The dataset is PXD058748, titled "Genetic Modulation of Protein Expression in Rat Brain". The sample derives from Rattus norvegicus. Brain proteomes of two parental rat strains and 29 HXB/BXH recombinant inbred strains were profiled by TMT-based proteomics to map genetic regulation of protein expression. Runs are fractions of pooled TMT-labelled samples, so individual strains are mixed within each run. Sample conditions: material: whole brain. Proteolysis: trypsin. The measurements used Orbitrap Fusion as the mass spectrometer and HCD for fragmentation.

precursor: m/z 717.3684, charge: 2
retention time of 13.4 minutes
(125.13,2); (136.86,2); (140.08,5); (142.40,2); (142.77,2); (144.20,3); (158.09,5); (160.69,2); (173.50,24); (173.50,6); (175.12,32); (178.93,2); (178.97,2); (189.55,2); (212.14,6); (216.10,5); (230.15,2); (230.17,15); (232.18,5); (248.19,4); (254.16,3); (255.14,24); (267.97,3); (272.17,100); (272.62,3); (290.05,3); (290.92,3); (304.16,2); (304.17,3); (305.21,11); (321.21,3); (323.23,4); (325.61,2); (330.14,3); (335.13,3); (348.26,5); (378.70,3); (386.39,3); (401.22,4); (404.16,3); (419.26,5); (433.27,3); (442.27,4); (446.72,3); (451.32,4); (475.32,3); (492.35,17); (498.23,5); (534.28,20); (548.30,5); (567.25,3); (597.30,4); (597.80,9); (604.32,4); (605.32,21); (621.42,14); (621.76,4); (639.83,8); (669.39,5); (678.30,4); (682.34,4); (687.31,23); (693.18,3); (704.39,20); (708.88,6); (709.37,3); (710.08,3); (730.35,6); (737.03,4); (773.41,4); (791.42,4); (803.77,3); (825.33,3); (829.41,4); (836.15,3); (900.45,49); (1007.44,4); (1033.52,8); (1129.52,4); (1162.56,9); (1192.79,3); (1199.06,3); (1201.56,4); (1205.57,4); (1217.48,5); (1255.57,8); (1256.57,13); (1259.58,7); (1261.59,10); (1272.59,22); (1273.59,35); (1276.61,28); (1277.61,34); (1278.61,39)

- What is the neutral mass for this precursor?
  A neutral mass of 1432.722 Da follows from (m/z − 1.00728) × 2.

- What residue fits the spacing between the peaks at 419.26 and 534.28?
  It works out to 115.02, which fits aspartate (D) (residue mass 115.03).

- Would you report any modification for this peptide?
  Yes, it has a TMTpro tag on the N-terminus.

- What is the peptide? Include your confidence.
  (+304.21)-NDAVSQNEPR (prob. 99%)

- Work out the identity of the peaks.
  158.09  y(1)-NH3+
175.12  y(1)+
254.16  y(2)-H2O+
255.14  y(2)-NH3+
272.17  y(2)+
305.21  tag ion
330.14  SQN internal
401.22  y(3)+
419.26  b(1)+
498.23  y(4)-NH3+
534.28  b(2)+
605.32  b(3)+
704.39  b(4)+
730.35  y(6)+
773.41  b(5)-H2O+
791.42  b(5)+
829.41  y(7)+
900.45  y(8)+
1033.52  b(7)+
1162.56  b(8)+

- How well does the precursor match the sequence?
  m/z (calc) = 717.3688; error = -0.6 ppm.

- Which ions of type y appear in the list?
  y1, y2, y3, y6, y7 and y8.

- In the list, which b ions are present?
  b1, b2, b3, b4, b5, b7 and b8.